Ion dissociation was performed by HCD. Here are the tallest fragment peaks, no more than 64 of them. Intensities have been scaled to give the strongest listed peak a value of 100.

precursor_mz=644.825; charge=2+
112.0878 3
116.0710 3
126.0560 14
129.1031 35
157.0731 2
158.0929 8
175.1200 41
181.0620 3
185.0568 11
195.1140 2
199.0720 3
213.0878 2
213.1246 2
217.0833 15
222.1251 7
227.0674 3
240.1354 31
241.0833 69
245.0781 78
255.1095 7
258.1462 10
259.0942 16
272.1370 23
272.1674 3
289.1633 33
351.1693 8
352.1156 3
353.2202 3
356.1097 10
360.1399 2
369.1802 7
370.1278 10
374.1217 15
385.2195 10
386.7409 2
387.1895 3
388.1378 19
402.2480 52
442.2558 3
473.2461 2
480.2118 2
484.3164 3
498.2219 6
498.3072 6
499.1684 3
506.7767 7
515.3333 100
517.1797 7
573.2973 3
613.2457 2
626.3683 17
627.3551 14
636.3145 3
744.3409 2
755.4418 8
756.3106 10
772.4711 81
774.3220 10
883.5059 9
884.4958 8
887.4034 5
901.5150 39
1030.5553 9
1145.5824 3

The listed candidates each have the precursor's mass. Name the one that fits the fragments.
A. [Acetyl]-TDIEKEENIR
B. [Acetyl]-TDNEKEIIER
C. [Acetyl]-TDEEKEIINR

(C)

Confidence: very strong, 99%
Labelled peaks: [(112.0878, "imm. R-NH3"), (116.0710, "a1"), (158.0929, "y1-NH3"), (175.1200, "y1"), (217.0833, "int DE-CO"), (227.0674, "int DE-H2O"), (240.1354, "int EK-H2O"), (241.0833, "b2-H2O"), (245.0781, "int DE"), (258.1462, "int EK"), (259.0942, "b2"), (272.1370, "y2-NH3"), (289.1633, "y2"), (356.1097, "int DEE-H2O"), (360.1399, "a3"), (369.1802, "int EEK-H2O"), (370.1278, "b3-H2O"), (374.1217, "int DEE"), (385.2195, "y3-NH3"), (386.7409, "y6++"), (387.1895, "int EEK"), (388.1378, "b3"), (402.2480, "y3"), (442.2558, "y7-H2O++"), (484.3164, "int KEII"), (498.3072, "y4-NH3"), (499.1684, "b4-H2O"), (506.7767, "y8-H2O++"), (515.3333, "y4"), (517.1797, "b4"), (573.2973, "y9++"), (626.3683, "y5-H2O"), (627.3551, "y5-NH3"), (636.3145, "precursor-NH3++"), (755.4418, "y6-NH3"), (756.3106, "b6-H2O"), (772.4711, "y6"), (774.3220, "b6"), (883.5059, "y7-H2O"), (884.4958, "y7-NH3"), (887.4034, "b7"), (901.5150, "y7"), (1030.5553, "y8"), (1145.5824, "y9")]